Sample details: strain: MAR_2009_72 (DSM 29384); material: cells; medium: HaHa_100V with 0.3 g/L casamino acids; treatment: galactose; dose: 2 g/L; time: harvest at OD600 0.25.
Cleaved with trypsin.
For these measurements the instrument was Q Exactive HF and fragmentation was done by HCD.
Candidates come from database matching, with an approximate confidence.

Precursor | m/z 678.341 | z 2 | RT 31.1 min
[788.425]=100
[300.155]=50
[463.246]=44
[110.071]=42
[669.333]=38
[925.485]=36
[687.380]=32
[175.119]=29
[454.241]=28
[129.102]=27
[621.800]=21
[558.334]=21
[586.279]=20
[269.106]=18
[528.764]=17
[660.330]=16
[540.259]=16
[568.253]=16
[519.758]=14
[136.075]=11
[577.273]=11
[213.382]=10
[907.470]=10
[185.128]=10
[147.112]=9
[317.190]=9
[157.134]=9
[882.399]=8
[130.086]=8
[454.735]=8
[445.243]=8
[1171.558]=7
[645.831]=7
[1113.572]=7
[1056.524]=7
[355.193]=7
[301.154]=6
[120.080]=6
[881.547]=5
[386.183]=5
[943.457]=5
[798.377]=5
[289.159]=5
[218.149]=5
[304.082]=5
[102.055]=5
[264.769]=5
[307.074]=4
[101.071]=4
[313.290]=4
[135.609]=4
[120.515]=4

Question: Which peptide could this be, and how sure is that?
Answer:
- LADMHTEIQAAR [99%]

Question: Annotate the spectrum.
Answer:
| m/z | ion |
|---|---|
| 101.071 | imm. Q |
| 102.055 | imm. E |
| 110.071 | imm. H |
| 157.134 | a2+ |
| 175.119 | y1+ |
| 185.128 | b2+ |
| 269.106 | internal MH |
| 300.155 | b3+ |
| 317.190 | y3+ |
| 454.241 | y8-H2O++ |
| 454.735 | y8-NH3++ |
| 463.246 | y8++ |
| 519.758 | y9-H2O++ |
| 528.764 | y9++ |
| 540.259 | a5+ |
| 558.334 | y5+ |
| 568.253 | b5+ |
| 577.273 | y10-H2O++ |
| 586.279 | y10++ |
| 621.800 | y11++ |
| 669.333 | precursor-H2O++ |
| 687.380 | y6+ |
| 788.425 | y7+ |
| 907.470 | y8-H2O+ |
| 925.485 | y8+ |
| 1056.524 | y9+ |
| 1171.558 | y10+ |

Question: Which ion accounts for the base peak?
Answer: The ion y7+ gives the peak at m/z 788.425; it corresponds to the last 7 residues (TEIQAAR), charge 1+.

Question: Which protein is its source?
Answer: Acyl-CoA dehydrogenase (SAMN05192545_0230, A0ABY0TZQ9, Maribacter dokdonensis), residues 285 to 296 (not unique: other genes encoding it, 1).